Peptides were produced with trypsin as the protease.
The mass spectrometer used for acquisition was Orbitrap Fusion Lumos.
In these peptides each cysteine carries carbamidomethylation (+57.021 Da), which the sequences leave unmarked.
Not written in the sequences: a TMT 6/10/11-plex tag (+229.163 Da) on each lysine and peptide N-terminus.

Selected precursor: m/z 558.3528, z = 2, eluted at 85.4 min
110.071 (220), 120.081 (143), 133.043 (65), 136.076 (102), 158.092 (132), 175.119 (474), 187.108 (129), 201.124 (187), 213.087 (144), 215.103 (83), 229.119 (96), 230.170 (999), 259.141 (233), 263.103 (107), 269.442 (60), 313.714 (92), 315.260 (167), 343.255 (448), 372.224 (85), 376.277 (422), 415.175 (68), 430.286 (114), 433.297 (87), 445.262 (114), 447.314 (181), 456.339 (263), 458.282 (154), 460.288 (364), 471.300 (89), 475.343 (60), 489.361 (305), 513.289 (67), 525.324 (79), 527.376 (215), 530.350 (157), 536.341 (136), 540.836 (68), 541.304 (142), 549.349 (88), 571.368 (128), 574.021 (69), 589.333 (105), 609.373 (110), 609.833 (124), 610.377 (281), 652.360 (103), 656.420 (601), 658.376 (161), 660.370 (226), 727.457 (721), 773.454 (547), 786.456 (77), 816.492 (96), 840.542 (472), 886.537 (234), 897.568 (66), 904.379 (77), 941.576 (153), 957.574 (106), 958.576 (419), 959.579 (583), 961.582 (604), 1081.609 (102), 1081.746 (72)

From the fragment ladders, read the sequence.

Precursor m/z = 558.3528, charge = 2+, neutral mass = 1114.691 Da.

The y-ion series, read from the C-terminus, with a start of 19.018 (water plus a proton):
y1 175.119: +156.101 = R
y? 460.288: +285.169 = a stretch that the mass alone does not identify
y? 589.333: +129.045 = E
y? 660.370: +71.037 = A
y? 773.454: +113.084 = L/I
Delta mass, final y ion to intact peptide (MH+): 342.24 = L/I with the terminal +229.16

For the b series, read from the N-terminus and start from a proton (1.007):
b1 343.255: +342.248 = L/I with the terminal +229.16
b2 456.339: +113.084 = L/I
b3 527.376: +71.037 = A
b4 656.420: +129.044 = E
b5 727.457: +71.037 = A
b6 840.542: +113.085 = L/I
Whole peptide (MH+, less water) minus the last b ion: 257.15 = a gap that fits R + T (order open)

Across the two ladders, b 840.542 to the complement of y 175.119: 101.04 = T

The assignment is LIAEALTR, and calculation gives its mass as 1114.691 Da. Telling L from I takes more than these masses.

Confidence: 0.99
Peaks accounted for: {"175.119": "y1+", "460.288": "y4+", "589.333": "y5+", "660.370": "y6+", "773.454": "y7+", "343.255": "b1+", "456.339": "b2+", "527.376": "b3+", "656.420": "b4+", "727.457": "b5+", "840.542": "b6+", "158.092": "y1-NH3+", "259.141": "y2-NH3+", "372.224": "y3-NH3+", "315.260": "a1+", "549.349": "precursor-H2O++", "230.170": "tag ion"}